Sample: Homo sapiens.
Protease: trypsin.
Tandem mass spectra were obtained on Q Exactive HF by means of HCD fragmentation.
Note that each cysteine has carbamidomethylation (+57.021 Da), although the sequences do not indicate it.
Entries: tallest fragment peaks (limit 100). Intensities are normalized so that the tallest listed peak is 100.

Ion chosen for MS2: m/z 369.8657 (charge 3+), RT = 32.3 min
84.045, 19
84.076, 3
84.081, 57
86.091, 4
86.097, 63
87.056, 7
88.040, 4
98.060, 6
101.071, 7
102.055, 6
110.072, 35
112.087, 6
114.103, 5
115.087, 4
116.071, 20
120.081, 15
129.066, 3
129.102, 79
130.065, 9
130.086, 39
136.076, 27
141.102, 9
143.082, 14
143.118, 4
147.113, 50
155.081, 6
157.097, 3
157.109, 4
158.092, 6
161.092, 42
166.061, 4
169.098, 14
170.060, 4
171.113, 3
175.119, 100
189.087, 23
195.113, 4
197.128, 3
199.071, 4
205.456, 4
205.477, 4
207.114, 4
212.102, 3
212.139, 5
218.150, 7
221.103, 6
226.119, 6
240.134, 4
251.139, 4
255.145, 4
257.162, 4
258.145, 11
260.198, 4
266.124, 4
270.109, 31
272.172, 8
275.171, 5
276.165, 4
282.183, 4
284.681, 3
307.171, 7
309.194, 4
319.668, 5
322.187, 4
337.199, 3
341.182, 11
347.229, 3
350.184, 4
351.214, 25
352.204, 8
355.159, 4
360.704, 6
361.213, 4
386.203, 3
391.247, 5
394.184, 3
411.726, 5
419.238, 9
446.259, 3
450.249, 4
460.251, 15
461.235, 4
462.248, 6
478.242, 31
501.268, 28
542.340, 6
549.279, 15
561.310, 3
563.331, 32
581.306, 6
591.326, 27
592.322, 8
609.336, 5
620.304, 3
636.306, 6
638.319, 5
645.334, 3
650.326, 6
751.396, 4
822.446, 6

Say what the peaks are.
84.05 is Imm-E-H2O, 84.08 is Imm-K-NH3, 86.10 is Imm-L/I, 101.07 is Imm-Q, 102.06 is Imm-E, 110.07 is Imm-H, 129.10 is y1-H2O, 130.09 is y1-NH3, 147.11 is y1, 161.09 is a2, 189.09 is b2, 251.14 is y4++, 257.16 is y2-H2O, 258.15 is a3, 275.17 is y2, 282.18 is int PAL, 307.17 is y8+++, 319.67 is y5++, 322.19 is int ALH, 355.16 is int PEQ, 386.20 is y3-H2O, 411.73 is y7++, 419.24 is int PALH, 460.25 is y8++, 501.27 is y4, 620.30 is y5-H2O, 638.32 is y5, 645.33 is int PALHPE, 751.40 is y6, 822.45 is y7

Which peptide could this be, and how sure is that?
TSPALHPEQK [near certain, 99%]